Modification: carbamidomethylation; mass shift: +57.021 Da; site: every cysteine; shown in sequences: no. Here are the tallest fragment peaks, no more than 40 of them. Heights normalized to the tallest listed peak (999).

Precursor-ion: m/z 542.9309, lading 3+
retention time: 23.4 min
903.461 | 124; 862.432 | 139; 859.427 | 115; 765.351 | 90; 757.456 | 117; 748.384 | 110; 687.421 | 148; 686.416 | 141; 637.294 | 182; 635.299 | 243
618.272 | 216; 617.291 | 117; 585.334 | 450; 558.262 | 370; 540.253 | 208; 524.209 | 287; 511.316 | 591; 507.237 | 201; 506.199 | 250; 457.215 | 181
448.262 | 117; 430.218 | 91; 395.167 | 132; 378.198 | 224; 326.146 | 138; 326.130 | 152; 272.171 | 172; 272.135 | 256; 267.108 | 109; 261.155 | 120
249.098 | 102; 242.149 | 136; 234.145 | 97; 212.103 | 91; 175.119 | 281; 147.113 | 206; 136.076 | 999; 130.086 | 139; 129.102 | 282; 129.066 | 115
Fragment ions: 147.113 y_1 +K, 234.145 y_2 +S, 378.198 y_4 +SG, 507.237 y_5 +E, 635.299 y_6 +Q, 748.384 y_7 +L, 862.432 y_8 +N, 267.108 b_2 +EH, 395.167 b_3 +Q, 524.209 b_4 +E, 637.294 b_5 +L, 765.351 b_6 +Q, 129.102 y_1-H2O, 130.086 y_1-NH3, 617.291 y_6-H2O, 618.272 y_6-NH3, 249.098 b_2-H2O, 506.199 b_4-H2O
Candidate peptides:
- EHQELQNLQESGSK | 0.99
Modifications: none
Elemental formula: C66H107N21O27
Matched intensity: 38%
Backbone bonds with an ion: 11 of 13
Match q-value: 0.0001
Precursor neutral mass: 1625.771 Da
Order taken from the database: E1-H2, S11-G12

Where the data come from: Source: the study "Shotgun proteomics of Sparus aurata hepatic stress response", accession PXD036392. Organism: Sparus aurata. Recorded for this sample: material: liver; trial: net handling; time: 45 days. The sample was digested using trypsin. Mass spectrometer: Q Exactive.